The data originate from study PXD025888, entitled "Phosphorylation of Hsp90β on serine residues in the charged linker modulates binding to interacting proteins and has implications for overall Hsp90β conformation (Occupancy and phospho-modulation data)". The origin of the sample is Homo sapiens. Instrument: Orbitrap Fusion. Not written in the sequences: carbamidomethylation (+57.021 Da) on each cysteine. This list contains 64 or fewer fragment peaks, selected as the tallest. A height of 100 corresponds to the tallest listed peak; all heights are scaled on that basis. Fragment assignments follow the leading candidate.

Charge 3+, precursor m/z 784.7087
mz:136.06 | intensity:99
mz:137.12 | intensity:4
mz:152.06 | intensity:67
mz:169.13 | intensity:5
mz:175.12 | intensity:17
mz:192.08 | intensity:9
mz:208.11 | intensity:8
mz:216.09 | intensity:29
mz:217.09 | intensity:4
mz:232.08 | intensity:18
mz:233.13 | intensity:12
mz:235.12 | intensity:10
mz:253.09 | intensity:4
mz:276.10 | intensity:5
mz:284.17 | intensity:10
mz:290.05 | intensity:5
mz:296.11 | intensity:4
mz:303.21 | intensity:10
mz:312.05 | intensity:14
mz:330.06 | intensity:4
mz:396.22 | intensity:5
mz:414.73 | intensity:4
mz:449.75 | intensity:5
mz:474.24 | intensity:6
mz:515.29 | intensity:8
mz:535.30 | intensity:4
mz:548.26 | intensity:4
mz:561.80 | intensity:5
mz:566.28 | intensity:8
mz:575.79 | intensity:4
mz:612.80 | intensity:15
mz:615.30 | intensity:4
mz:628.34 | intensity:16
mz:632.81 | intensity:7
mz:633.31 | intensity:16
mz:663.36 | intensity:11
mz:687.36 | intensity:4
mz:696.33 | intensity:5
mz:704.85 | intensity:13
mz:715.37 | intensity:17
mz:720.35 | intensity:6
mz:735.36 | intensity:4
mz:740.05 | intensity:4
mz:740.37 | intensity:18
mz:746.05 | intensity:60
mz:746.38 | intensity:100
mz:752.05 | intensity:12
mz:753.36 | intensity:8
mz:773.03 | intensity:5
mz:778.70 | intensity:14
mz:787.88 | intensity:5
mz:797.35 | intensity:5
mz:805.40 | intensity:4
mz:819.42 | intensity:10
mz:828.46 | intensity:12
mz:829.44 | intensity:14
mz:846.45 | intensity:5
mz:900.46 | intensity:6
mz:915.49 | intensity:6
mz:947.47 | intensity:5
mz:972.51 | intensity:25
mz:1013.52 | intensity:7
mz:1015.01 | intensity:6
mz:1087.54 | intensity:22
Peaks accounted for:
175.12 y1 +R
628.34 y5
715.37 y6 +S
828.46 y7 +L
414.73 y7 2+
915.49 y8 +S
972.51 y9 +G
1087.54 y10 +D
612.80 y11 2+ +H
704.85 y13 2+ +PS
696.33 y13-NH3 2+
787.88 y15-H3PO4 2+
1015.01 y19-H3PO4 2+
208.11 b2-H2O
535.30 b5-NH3
663.36 b6-NH3
846.45 b8-H3PO4
752.05 precursor-H3PO4 3+
778.70 precursor-H2O 3+
Shortlist: {"QPGLRQPS[Phospho]PSHDGSLSPLQDR": "98%"}
Share of listed intensity explained: 25%
Backbone bonds with an ion: 9 of 20
From protein: Protein phosphatase 1 regulatory subunit 14A (PPP1R14A, Q96A00)
Observed mass: 2351.104 Da
Residues the ladder does not order: Q1-S8, P9-S10, P17-D20